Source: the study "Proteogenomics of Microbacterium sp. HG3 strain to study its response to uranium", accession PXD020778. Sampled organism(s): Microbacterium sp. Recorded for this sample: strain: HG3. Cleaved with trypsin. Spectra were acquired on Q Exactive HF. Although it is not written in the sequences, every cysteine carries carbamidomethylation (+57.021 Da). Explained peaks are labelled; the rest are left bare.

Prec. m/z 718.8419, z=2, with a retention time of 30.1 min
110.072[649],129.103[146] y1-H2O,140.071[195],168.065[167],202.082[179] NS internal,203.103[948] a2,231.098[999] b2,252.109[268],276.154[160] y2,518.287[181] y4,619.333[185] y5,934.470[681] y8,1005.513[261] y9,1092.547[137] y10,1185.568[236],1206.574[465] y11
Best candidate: TENSASDLTLEEK - 99%
Molecular formula: C58H97N15O27 | Calculated mass: 1435.6678 Da | Mass error: +1.0 ppm | Share of listed intensity explained: 74% | Cleavages seen: 7 of 12